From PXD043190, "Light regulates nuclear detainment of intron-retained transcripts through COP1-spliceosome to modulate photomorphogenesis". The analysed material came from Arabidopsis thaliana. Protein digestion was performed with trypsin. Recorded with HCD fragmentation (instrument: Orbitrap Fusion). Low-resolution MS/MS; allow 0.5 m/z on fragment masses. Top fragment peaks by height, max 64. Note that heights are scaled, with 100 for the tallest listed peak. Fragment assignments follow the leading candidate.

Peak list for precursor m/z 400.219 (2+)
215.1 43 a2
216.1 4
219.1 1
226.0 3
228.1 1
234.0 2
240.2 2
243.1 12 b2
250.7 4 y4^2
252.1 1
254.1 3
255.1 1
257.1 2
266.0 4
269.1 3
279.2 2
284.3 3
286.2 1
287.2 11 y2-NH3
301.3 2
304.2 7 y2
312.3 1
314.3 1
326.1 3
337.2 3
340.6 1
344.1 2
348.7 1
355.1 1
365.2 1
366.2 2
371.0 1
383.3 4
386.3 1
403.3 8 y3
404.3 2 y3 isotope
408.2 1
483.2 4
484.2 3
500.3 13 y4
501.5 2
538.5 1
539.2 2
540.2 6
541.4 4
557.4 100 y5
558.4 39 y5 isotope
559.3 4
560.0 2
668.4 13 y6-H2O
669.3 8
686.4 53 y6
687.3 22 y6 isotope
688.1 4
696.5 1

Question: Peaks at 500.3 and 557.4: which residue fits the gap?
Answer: Delta = 57.1; match: glycine (G) (residue mass 57.0).

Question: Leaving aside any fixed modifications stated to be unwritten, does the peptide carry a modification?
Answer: None.

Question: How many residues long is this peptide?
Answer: Number of residues: 7.

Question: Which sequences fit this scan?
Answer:
1) IEGPVER	very high

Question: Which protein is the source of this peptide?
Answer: Pyridoxine/pyridoxamine 5'-phosphate oxidase 1, chloroplastic (PPOX1, Q9LTX3), residues 421 to 427 (shared; other genes: 2).